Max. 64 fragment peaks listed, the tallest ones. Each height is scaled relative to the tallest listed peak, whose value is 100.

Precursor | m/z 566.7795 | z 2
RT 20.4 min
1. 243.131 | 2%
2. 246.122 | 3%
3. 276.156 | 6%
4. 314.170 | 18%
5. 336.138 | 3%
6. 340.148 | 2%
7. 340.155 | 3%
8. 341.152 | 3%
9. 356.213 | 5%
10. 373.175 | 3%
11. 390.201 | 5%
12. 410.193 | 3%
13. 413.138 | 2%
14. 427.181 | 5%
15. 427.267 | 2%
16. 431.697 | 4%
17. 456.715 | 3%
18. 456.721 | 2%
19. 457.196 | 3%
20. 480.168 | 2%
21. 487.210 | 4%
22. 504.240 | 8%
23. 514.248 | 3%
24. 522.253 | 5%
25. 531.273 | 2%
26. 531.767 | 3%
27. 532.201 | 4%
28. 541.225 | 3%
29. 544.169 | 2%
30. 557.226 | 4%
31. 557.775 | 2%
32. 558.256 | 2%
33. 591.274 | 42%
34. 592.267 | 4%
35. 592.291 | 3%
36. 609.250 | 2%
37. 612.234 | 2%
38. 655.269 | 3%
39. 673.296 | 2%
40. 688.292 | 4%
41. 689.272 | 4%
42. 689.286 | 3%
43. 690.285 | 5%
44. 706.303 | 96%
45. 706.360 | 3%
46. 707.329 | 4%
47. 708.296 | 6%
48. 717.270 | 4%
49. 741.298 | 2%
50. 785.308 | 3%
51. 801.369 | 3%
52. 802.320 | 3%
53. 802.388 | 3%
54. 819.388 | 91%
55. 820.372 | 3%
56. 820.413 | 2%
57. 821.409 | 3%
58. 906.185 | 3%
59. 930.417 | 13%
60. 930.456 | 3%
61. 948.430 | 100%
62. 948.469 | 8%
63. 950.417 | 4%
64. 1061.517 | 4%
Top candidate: ALELDSNNEK, very strong, 99%
Mods: none; Chemical formula: C46H77N13O20; Monoisotopic mass: 1131.5408 Da; Error: +3.2 ppm; Bond coverage: 8 of 9; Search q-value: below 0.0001
Matched peaks: 276.156 -> y2, 314.170 -> b3, 373.175 -> y3-NH3, 390.201 -> y3, 410.193 -> y7++, 487.210 -> y4-NH3, 504.240 -> y4, 522.253 -> y9-H2O++, 557.775 -> prec-H2O++, 591.274 -> y5, 688.292 -> y6-H2O, 689.272 -> y6-NH3, 706.303 -> y6, 801.369 -> y7-H2O, 819.388 -> y7, 930.417 -> y8-H2O, 948.430 -> y8, 1061.517 -> y9

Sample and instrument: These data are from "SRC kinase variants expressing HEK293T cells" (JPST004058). Sampled organism(s): Homo sapiens. Sample details: strain: HEK293T; material: cell lysate; extract: TiO2 phosphopeptide enrichment. For digestion, trypsin was used.